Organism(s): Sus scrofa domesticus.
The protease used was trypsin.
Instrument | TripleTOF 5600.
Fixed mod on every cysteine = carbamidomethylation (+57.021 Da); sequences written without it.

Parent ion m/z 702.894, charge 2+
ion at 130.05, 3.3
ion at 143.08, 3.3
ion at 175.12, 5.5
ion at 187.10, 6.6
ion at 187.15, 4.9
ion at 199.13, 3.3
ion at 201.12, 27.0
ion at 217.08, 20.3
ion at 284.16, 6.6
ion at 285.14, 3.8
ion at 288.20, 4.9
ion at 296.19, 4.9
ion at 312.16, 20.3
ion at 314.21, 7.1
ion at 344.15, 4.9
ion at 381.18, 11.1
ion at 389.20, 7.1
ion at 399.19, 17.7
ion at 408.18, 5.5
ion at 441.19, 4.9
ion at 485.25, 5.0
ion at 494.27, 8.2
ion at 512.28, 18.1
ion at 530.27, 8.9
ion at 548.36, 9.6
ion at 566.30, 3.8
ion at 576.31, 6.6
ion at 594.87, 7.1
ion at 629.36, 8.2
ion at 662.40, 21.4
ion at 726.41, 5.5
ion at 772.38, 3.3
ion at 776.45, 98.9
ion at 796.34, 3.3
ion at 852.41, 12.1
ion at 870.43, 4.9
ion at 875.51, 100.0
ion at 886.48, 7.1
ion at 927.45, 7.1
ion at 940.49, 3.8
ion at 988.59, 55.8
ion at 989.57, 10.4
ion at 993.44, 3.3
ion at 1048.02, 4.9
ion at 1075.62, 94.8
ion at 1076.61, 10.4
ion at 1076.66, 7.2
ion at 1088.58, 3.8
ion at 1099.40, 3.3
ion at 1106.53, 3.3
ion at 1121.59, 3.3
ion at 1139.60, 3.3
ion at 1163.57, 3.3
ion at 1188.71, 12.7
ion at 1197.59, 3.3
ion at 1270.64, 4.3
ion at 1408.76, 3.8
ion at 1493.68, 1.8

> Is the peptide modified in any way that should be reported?
No, none to report.

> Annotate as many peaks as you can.
175.12 y1, 217.08 b2, 288.20 y2, 312.16 b3-H2O, 314.21 internal LSL, 399.19 b4-H2O, 512.28 b5-H2O, 530.27 b5, 594.87 y11(2+), 875.51 y8, 988.59 y9, 1075.62 y10, 1188.71 y11

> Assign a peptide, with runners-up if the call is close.
TDLSLAVSSSRLR, probability 95%

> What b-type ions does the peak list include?
b2 and b5.

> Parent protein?
Up-regulated in lung cancer 4 (C9H1orf74, A0A8D1NGD0), residues 145 to 157; number of other genes with the same peptide: 1.

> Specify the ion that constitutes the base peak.
m/z 875.51 corresponds to y8, i.e. the last 8 residues (AVSSSRLR), charge 1+.